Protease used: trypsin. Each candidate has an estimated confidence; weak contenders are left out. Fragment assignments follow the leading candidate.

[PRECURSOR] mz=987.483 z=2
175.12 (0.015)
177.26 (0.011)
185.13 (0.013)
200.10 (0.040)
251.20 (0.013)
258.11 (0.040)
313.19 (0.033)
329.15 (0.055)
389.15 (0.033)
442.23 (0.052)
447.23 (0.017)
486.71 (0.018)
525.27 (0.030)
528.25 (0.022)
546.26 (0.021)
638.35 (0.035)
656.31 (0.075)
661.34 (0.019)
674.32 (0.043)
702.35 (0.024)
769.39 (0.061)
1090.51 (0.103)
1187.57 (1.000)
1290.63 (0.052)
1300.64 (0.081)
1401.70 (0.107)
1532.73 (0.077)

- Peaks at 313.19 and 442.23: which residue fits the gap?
  Observed 129.04, residue mass 129.04, matched to glutamate (E).

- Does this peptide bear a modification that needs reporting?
  Modifications to report: none.

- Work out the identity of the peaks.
  175.12 = y1; 702.35 = y6; 1090.51 = y10; 1187.57 = y11; 1300.64 = y12; 1401.70 = y13; 1532.73 = y14; 185.13 = b2; 313.19 = b3; 442.23 = b4; 674.32 = b6; 656.31 = b6-H2O; 769.39 = b7-H2O; 200.10 = internal AQ; 258.11 = internal QE; 329.15 = internal EAQ; 389.15 = internal QEM

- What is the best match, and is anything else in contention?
  ALQEMTIPTASEAQEQAR (0.99)

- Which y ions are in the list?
  y1, y6, y10, y11, y12, y13 and y14.

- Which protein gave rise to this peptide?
  Mitochondrial proton/calcium exchanger protein (LETM1, F4J9G6), residues 554 to 571; the same sequence is also encoded elsewhere (other genes: 3).

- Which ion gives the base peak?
  The peak at m/z 1187.57 is y11: the last 11 residues (PTASEAQEQAR), charge 1+.

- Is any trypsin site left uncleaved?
  The peptide contains none.